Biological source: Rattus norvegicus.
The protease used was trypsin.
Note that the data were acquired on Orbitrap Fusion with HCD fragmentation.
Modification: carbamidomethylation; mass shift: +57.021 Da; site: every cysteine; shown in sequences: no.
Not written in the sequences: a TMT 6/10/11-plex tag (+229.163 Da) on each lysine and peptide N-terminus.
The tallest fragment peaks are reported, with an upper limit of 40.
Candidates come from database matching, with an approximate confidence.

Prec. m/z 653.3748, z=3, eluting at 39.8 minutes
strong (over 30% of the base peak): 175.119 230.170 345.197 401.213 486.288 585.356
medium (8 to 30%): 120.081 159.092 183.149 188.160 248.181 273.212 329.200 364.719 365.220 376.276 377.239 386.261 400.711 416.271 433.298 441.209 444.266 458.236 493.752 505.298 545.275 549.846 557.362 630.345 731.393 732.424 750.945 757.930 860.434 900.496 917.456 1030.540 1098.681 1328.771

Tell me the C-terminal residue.
That is arginine (R).

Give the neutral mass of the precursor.
1957.103 Da; that is (m/z − 1.00728) times 3.

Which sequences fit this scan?
DVWTEGILKPADR (prob. 0.99)

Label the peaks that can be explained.
immonium W = 159.09; y1 = 175.12; tag ion = 230.17; b1 = 345.20; a2 = 416.27; y4-NH3 = 441.21; b2 = 444.27; y4 = 458.24; y8 2+ = 549.85; b3 = 630.35; b4 = 731.39; b9 2+ = 750.95; y11 2+ = 757.93; b5 = 860.43; b6 = 917.46; b7 = 1030.54; y8 = 1098.68; y10 = 1328.77

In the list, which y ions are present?
y1, y4, y8, y10 and y11.

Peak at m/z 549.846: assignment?
The ion observed at m/z 549.846 is y8 2+. It represents the last 8 residues (GILKPADR), charge 2+.